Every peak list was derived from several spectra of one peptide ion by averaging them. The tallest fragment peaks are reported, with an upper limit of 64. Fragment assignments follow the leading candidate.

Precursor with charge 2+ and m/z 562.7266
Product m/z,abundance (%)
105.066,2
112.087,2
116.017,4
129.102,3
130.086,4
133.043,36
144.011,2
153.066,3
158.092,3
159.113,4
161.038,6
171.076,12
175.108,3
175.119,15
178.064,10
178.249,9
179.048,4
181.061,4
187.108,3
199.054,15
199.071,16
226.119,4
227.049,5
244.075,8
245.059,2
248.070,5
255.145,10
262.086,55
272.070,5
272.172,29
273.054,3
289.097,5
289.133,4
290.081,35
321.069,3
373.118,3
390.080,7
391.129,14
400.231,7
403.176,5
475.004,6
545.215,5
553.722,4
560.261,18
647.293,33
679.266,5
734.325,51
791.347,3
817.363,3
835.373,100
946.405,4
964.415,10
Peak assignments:
m/z 175.119: y1
m/z 272.172: y2
m/z 400.231: y3
m/z 560.261: y4
m/z 647.293: y5
m/z 734.325: y6
m/z 835.373: y7
m/z 964.415: y8
m/z 290.081: b2
m/z 391.129: b3
m/z 158.092: y1-NH3
m/z 255.145: y2-NH3
m/z 817.363: y7-H2O
m/z 946.405: y8-H2O
m/z 272.070: b2-H2O
m/z 373.118: b3-H2O
m/z 133.043: a1
m/z 262.086: a2
m/z 553.722: precursor-H2O(2+)
m/z 226.119: internal QP
m/z 248.070: internal SC[Carbamidomethyl]
m/z 289.097: internal C[Carbamidomethyl]Q
m/z 112.087: Imm-R-NH3
Assignment: C[Carbamidomethyl]ETSSC[Carbamidomethyl]QPR
Assignment confidence: high, 99%
Chemical formula: C41H69N15O18S2
Theoretical neutral mass: 1123.4386 Da
Share of listed intensity explained: 74%
Bond coverage: 8 of 8
Protein match: Keratin-associated protein 1-1 (KRTAP1-1, Q07627)

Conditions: Sampled organism(s): Homo sapiens. Fragmentation type: HCD.